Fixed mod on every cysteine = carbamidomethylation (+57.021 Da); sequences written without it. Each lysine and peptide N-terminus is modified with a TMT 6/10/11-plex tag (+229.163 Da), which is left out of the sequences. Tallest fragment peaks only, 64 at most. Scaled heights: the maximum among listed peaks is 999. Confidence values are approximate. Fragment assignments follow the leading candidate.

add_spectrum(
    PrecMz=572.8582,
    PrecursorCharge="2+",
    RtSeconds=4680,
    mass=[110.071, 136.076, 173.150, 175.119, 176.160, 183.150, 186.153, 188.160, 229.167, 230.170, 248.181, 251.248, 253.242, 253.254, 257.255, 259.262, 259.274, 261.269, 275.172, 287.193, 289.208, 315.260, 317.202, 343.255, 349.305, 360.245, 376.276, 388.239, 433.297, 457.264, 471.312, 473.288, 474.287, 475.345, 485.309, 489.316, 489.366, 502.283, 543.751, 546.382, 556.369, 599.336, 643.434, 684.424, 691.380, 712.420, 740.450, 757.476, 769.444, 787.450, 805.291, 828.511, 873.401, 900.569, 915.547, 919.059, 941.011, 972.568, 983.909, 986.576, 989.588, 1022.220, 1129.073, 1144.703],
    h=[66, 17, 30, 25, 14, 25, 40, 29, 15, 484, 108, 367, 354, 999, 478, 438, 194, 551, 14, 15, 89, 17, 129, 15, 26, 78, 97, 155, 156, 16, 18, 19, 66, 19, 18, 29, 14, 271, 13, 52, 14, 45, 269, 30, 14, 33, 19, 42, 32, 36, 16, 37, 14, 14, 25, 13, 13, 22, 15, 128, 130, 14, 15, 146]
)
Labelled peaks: 376.276 = y1 | 433.297 = y2 | 546.382 = y3 | 643.434 = y4 | 757.476 = y5 | 828.511 = y6 | 317.202 = b1 | 388.239 = b2 | 502.283 = b3 | 599.336 = b4 | 712.420 = b5 | 769.444 = b6 | 740.450 = y5-NH3 | 289.208 = a1 | 360.245 = a2 | 474.287 = a3 | 684.424 = a5 | 1144.703 = precursor | 230.170 = cleaved tag
ID: SANPLGK
ID confidence: 0.99
Theoretical neutral mass: 1143.7018 Da
Precursor mass error: +0.1 ppm
Share of listed intensity explained: 33%
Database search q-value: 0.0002
From protein: TRAF3-interacting protein 1 (MGAL_10B015302, A0A8B6DSC2)
Measured neutral mass: 1143.702 Da
Order not shown by the fragments: none

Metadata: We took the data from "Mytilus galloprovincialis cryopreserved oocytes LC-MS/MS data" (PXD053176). Sample species: Mytilus galloprovincialis. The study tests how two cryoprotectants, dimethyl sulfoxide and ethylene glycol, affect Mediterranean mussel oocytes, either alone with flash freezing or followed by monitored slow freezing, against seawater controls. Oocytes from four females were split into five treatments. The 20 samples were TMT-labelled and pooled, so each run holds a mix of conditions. Sample conditions: material: oocytes; multiplexed conditions: seawater control, DMSO 1.5 M, ethylene glycol 1.5 M, each cryoprotectant with flash freezing or monitored slow freezing; fraction: 6. Peptides were generated by digestion with trypsin. MS used: LTQ Orbitrap Elite.